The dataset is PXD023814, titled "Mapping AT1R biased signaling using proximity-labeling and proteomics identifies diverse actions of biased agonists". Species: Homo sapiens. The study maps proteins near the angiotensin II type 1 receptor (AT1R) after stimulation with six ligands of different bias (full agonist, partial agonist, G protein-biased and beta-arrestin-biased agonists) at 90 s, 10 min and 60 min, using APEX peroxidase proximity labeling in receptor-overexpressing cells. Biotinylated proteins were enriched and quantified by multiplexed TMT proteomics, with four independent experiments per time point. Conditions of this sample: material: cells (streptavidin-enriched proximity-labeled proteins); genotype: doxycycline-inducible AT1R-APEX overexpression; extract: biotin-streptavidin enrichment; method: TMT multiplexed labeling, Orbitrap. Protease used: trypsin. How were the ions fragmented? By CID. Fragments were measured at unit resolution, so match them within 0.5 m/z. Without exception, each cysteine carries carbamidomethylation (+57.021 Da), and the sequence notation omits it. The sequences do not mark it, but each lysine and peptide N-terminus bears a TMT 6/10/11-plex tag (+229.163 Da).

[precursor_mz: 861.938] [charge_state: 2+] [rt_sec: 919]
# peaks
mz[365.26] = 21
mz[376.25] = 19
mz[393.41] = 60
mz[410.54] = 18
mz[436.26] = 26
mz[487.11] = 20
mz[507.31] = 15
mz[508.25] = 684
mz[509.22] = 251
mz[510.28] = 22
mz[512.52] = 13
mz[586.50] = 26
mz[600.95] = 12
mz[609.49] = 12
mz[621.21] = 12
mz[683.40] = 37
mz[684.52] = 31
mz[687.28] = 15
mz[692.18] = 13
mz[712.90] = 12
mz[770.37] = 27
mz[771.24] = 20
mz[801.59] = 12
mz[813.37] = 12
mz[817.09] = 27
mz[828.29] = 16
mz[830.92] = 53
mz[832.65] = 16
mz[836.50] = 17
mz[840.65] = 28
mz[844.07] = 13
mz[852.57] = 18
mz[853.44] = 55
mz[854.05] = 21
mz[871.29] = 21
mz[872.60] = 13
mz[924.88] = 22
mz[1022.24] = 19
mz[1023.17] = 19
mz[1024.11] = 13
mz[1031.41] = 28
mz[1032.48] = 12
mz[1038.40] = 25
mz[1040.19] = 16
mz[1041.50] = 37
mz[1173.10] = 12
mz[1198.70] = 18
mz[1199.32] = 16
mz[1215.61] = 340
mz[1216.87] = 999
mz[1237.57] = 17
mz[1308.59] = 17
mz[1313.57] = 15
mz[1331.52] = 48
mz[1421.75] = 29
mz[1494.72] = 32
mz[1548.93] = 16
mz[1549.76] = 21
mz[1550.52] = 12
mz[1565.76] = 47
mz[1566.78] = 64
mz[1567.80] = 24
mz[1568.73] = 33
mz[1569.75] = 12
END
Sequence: YDPSCTSPVALQR - high, 99%
Modifications: only the fixed ones
Bonds covered: 8 of 12
Neutral mass: 1721.861 Da
Identified fragments:
  365.26 a1
  393.41 b1
  436.26 y8^2+
  487.11 y4
  508.25 b2
  509.22 b2 iso1
  586.50 y5
  683.40 y6
  770.37 y7
  871.29 y8
  1031.41 y9
  1032.48 y9 iso1
  1215.61 y11